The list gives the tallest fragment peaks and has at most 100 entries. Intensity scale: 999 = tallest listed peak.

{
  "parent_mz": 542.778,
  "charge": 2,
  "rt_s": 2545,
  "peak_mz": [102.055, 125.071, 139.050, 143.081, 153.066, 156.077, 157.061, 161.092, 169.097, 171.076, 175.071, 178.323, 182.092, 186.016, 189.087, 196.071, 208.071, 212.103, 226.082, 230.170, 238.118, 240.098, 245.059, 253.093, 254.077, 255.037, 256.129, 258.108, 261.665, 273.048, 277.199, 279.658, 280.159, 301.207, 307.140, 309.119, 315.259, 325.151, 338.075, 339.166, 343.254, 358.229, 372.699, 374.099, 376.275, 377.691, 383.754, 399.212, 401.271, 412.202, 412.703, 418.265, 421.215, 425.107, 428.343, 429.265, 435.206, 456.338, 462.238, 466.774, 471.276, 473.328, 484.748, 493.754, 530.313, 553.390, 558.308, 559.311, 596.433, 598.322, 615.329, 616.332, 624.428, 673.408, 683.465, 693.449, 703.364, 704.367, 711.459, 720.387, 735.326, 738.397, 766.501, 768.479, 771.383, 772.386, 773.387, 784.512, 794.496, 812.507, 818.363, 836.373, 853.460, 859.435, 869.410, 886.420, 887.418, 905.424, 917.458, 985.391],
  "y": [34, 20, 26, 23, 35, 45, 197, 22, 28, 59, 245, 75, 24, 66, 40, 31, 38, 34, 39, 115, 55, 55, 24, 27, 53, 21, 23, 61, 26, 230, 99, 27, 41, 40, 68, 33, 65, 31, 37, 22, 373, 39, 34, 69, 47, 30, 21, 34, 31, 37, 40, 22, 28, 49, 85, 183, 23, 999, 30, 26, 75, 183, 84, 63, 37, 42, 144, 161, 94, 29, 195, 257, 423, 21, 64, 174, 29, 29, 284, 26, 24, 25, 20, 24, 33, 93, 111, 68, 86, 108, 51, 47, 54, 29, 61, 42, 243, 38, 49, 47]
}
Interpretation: [TMT6plex]-LIPASTSS[Phospho]
Conf.: more likely than not
Alternative assignments: [TMT6plex]-LIPASTS[Phospho]S (less likely)
Same sequence; the site is what is uncertain.
From protein: Myomesin 2 (Myom2, Q14BI5); Protein positions: 1455-1462
Labelled peaks, taking the likeliest candidate: 161.092 [ST-CO internal] | 169.097 [PA internal] | 171.076 [ST-H2O internal] | 175.071 [y(2)-H3PO4+] | 186.016 [y(1)+] | 189.087 [ST internal] | 230.170 [whole tag] | 238.118 [PAS-H2O internal] | 255.037 [y(2)-H2O+] | 256.129 [PAS internal] | 273.048 [y(2)+] | 315.259 [a(1)+] | 343.254 [b(1)+] | 374.099 [y(3)+] | 428.343 [a(2)+] | 456.338 [b(2)+] | 553.390 [b(3)+] | 596.433 [a(4)+] | 624.428 [b(4)+] | 683.465 [a(5)+] | 693.449 [b(5)-H2O+] | 711.459 [b(5)+] | 784.512 [a(6)+] | 794.496 [b(6)-H2O+] | 812.507 [b(6)+]

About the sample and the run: The sample analysed here came from Mus musculus. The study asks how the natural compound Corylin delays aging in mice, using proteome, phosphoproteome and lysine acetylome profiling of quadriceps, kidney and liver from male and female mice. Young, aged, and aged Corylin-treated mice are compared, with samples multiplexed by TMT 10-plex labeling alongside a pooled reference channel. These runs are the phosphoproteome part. Sample conditions: strain: C57BL/6J; material: quadriceps muscle; extract: TiO2 phosphopeptide enrichment (acetyl-lysine flow-through); sex: female; mixed groups: young, aged, aged + Corylin, pooled reference. Digested with trypsin. The peptides were measured on Orbitrap Fusion Lumos.